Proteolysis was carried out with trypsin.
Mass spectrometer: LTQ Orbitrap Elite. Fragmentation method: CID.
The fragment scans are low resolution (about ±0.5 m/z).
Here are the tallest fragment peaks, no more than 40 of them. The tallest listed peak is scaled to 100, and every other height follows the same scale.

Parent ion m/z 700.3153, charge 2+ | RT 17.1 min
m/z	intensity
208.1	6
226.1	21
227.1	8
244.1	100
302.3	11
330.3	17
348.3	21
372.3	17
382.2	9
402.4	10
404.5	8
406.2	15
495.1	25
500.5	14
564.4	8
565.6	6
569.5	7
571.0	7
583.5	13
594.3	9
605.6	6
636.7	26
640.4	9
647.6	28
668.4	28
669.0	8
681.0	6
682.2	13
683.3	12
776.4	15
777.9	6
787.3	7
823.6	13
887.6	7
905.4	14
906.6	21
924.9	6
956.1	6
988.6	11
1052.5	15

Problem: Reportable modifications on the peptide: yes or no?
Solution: Yes. To be listed: acetylation on the N-terminus, oxidation on M4 and oxidation on M7.

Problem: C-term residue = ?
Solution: Lysine (K).

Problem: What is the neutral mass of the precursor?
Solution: 1398.616 Da, from (m/z − 1.00728) × 2.

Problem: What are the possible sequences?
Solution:
#1 [+42.0106]-ASFM[+15.9949]EEM[+15.9949]QKPK 99%

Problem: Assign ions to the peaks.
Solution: 226.1 = y2-H2O, 244.1 = y2, 330.3 = b3-H2O, 348.3 = b3, 372.3 = y3, 495.1 = b4, 500.5 = y4, 647.6 = y5, 776.4 = y6, 887.6 = y7-H2O, 905.4 = y7, 1052.5 = y8